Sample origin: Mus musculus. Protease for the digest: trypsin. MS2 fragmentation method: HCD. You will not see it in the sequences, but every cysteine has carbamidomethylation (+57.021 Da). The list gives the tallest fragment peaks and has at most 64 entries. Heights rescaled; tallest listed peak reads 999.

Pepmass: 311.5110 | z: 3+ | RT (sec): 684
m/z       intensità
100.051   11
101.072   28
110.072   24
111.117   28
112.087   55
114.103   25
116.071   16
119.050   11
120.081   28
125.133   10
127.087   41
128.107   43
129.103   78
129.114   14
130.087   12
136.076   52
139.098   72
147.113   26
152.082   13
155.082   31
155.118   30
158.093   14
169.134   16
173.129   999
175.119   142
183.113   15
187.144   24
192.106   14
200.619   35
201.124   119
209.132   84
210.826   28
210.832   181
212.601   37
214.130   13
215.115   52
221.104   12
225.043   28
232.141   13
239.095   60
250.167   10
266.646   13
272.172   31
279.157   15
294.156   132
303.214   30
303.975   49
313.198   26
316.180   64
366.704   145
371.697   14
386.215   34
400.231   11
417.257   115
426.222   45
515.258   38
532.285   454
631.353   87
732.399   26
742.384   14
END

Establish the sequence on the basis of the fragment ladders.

Precursor m/z 311.5110 at 3+ works out to 931.511 Da neutral mass.

y series, read from the C-terminus, beginning at water plus a proton (19.018):
y1 175.119: +156.101 = R
y2 303.214: +128.095 = K
y3 417.257: +114.043 = N
y4 532.285: +115.028 = D
y5 631.353: +99.068 = V
y6 732.399: +101.046 = T
The gap from the last y ion to the whole peptide (MH+) is 200.12, which corresponds to a gap, perhaps L/I + S, or T + V

These steps get as far as (200.12 Da)TVDNKR, leaving the gaps open.

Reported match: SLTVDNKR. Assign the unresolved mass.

200.12 = SL (calculated 200.116)
The peptide's calculated mass is 931.509 Da.

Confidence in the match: almost certain, 99%
Assignments: immonium R-NH3 112.087; immonium R 129.114; y1-NH3 158.093; a2 173.129; y1 175.119; b2-H2O 183.113; y3-NH3++ 200.619; b2 201.124; y3++ 209.132; y4++ 266.646; y2 303.214; y5++ 316.180; y6++ 366.704; y3-NH3 400.231; y3 417.257; y4-NH3 515.258; y4 532.285; y5 631.353; y6 732.399